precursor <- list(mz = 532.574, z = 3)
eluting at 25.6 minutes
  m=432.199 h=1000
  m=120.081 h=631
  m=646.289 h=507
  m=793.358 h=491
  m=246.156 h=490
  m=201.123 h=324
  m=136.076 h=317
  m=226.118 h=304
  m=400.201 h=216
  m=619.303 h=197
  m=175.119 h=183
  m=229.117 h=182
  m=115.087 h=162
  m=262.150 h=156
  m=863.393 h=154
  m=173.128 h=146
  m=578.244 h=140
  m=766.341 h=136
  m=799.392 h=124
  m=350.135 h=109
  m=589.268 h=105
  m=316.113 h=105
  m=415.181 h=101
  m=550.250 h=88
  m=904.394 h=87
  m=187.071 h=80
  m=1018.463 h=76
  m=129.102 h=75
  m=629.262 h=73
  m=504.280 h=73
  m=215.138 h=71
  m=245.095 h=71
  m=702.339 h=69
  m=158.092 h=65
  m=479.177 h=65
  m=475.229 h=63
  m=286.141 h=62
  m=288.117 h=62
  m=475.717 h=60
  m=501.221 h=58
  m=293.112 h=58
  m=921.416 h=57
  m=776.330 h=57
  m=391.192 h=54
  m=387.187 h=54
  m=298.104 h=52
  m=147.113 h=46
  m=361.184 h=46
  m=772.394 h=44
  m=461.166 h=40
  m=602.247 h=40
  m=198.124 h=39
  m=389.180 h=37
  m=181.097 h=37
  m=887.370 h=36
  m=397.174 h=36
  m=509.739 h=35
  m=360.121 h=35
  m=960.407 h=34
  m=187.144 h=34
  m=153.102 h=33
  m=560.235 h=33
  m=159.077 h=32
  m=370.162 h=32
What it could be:
#1 VEGEYPQFGNNDAR - 99%
Mods: none
Chemical formula: C68H98N20O25
Theoretical neutral mass: 1594.7012 Da
Intensity explained: 62%
Cleavages seen: 12 of 13
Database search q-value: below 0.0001
Residues the ladder does not order: V1-E2
Peak labels: imm(F) (120.081); imm(Y) (136.076); y(1)-17 (158.092); int(EG-28) (159.077); y(1) (175.119); y(3)^2 (181.097); int(EG) (187.071); int(PQ-28) (198.124); a(2) (201.123); int(PQ) (226.118); b(2) (229.117); y(2) (246.156); b(3) (286.141); int(EY) (293.112); int(EGE-18) (298.104); int(EGE) (316.113); int(GEY) (350.135); y(3) (361.184); a(4) (387.187); int(YPQ) (389.180); b(4)-18 (397.174); b(4) (415.181); y(4) (475.229); int(EGEY) (479.177); y(9)-17^2 (501.221); y(9)^2 (509.739); a(5) (550.250); b(5)-18 (560.235); b(5) (578.244); y(5) (589.268); y(6)-17 (629.262); y(6) (646.289); y(7)-17 (776.330); y(7) (793.358); y(8)-17 (904.394); y(8) (921.416); y(9) (1018.463)

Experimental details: Peptides were produced with trypsin as the protease. The instrument was Q Exactive, and the fragmentation method was HCD.